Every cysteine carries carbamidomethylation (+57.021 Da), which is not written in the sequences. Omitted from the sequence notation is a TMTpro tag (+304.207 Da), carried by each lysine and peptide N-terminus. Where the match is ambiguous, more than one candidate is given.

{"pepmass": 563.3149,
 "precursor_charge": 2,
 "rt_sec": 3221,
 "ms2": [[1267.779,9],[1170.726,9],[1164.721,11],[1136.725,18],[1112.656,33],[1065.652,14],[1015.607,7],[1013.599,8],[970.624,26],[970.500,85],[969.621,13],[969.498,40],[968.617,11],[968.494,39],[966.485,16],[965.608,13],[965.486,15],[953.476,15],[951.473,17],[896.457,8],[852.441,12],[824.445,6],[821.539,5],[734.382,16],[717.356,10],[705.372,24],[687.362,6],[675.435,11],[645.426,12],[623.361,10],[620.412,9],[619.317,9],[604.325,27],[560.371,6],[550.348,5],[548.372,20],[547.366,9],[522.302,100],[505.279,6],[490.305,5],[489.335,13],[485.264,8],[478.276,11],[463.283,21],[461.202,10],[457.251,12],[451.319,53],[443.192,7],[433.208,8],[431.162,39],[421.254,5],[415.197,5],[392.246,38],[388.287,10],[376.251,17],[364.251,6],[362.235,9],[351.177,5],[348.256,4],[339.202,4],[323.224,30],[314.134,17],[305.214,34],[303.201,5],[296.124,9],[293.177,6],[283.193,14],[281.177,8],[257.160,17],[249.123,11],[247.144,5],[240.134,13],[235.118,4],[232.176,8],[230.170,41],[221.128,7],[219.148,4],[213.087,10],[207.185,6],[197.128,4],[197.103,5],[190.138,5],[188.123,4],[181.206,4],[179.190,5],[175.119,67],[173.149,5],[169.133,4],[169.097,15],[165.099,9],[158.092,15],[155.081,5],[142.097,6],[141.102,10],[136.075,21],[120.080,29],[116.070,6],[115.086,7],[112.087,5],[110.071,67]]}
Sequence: SPDTFVR 0.95
Monoisotopic mass: 1124.6151 Da | Error: +0.2 ppm | Bonds covered: 5 of 6 | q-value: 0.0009 | Protein: Electron transfer flavoprotein subunit alpha, mitochondrial (Etfa, Q99LC5) | Taxon: Mus musculus | Precursor neutral mass: 1124.615 Da
Annotation:
m/z 522.302: y4
m/z 175.119: y1
m/z 392.246: b1
m/z 305.214: tag ion
m/z 120.080: Imm-F
m/z 604.325: b3
m/z 705.372: b4
m/z 257.160: y2-NH3
m/z 314.134: PDT internal
m/z 734.382: y6
m/z 158.092: y1-NH3
m/z 852.441: b5
m/z 461.202: PDTF internal
m/z 717.356: y6-NH3
m/z 619.317: y5-H2O
m/z 296.124: PDT-H2O internal
m/z 364.251: a1
m/z 824.445: a5
m/z 687.362: b4-H2O
m/z 505.279: y4-NH3
m/z 112.087: Imm-R-NH3
m/z 421.254: y3

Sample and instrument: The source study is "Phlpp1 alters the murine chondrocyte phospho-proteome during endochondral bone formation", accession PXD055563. In terms of species, the sample is from Mus musculus. Experimental condition: material: chondrocytes; extract: total protein (unenriched); fraction: 12. The peptides come from proteins digested with trypsin. These spectra were measured on Orbitrap Fusion Lumos.